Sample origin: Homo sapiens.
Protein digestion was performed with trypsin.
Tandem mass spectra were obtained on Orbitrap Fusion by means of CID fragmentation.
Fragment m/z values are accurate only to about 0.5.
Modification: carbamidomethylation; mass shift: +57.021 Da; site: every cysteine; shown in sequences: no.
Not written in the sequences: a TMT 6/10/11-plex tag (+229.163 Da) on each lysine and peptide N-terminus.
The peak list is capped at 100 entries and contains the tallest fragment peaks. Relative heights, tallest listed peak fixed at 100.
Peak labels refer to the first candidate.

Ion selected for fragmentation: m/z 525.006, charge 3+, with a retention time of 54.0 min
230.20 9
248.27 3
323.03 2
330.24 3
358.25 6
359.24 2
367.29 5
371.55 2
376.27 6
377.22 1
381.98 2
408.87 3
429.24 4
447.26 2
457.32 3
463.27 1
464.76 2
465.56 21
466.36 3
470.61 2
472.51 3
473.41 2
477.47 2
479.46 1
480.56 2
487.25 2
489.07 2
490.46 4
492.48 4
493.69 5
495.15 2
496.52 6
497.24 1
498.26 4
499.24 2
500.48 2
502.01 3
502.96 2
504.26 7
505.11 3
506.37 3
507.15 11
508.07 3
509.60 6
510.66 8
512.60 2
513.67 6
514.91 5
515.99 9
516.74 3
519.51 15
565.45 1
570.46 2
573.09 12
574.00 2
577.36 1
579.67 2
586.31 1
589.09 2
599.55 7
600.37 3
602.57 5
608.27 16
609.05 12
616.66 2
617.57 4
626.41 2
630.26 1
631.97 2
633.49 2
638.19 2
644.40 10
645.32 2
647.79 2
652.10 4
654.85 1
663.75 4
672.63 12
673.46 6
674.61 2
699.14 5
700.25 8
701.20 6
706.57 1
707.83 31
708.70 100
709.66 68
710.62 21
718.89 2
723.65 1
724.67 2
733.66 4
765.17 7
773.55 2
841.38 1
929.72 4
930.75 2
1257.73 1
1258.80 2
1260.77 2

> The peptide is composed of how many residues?
Residue count: 8.

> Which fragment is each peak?
y1 +K at 376.27, y2 +K at 733.66, y4 +PV at 929.72, y4 2+ at 465.56, y6 2+ +SQ at 573.09, y7 2+ +A at 608.27, b2 +QA at 429.24, b4 +SQ at 644.40, b3-H2O at 498.26, a1 at 330.24, y1 isotope at 377.22, b3-H2O isotope at 499.24, b4 isotope at 645.32, y4 isotope at 930.75

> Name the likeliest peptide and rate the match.
- QASQPVKK - firm, 99%

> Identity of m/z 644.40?
Ion b4 is the peak at m/z 644.40: the first 4 residues (QASQ), charge 1+.

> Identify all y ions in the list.
y1, y2, y4, y6 and y7.

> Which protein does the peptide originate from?
WD repeat-containing protein 41 (WDR41, Q9HAD4), residues 378 to 385.